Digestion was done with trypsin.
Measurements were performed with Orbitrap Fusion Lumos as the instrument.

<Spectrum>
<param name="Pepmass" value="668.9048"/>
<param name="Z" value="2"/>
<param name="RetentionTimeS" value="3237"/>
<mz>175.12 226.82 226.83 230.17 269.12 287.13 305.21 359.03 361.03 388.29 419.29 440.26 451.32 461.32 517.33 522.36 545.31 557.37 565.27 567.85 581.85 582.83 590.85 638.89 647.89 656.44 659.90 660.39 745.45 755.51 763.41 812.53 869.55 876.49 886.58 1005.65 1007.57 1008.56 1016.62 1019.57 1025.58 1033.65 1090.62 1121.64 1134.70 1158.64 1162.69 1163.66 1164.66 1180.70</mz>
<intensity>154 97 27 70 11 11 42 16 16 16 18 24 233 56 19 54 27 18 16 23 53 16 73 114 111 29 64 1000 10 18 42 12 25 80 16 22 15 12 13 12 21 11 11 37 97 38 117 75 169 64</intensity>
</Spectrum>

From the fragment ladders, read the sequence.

Precursor m/z = 668.9048, charge = 2+, neutral mass = 1335.795 Da.

y ladder, starting at 19.018 for water plus a proton, read from the C-terminus:
y1 175.12: +156.10 = R
y ion 565.27: +390.15 = a stretch that the mass alone does not identify
y ion 763.41: +198.14 = perhaps V + V
y ion 876.49: +113.08 = L/I
MH+ minus the last y ion: 460.31 = R with the terminal +304.21

The b-ion series, read from the N-terminus, with a start of 1.007 (one proton):
b1 461.32: +460.31 = R with the terminal +304.21
b ion 886.58: +425.26 = a stretch that the mass alone does not identify
b ion 1033.65: +147.07 = F
b ion 1162.69: +129.04 = E
End of the b ladder to MH+ - H2O: 156.10 = R

b 886.58 plus y 565.27 differs from the neutral mass plus two protons by 114.04 = perhaps N, or G + G

So far the sequence reads [+304.2071]-RL[gap 198.14][gap 114.04]FER, with masses in place of the unread parts. Any L could be I.

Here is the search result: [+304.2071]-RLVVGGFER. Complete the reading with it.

VV weighs 198.137, for the gap of 198.14.
GG weighs 114.043, for the gap of 114.04.
Total: 1335.795 Da calculated, 1335.795 Da from the precursor.

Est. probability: 0.99
Interpreted peaks: 660.39 -> prec-NH3++ | 175.12 -> y1 | 1162.69 -> b8 | 1134.70 -> a8 | 876.49 -> y8 | 659.90 -> prec-H2O++ | 461.32 -> b1 | 581.85 -> b8++ | 305.21 -> tag ion | 763.41 -> y7 | 656.44 -> b3-NH3 | 869.55 -> b6-NH3 | 1005.65 -> a7 | 517.33 -> b7++ | 557.37 -> b2-NH3 | 755.51 -> b4-NH3 | 565.27 -> y5 | 886.58 -> b6 | 1016.62 -> b7-NH3 | 812.53 -> b5-NH3 | 1033.65 -> b7 | 287.13 -> y2-NH3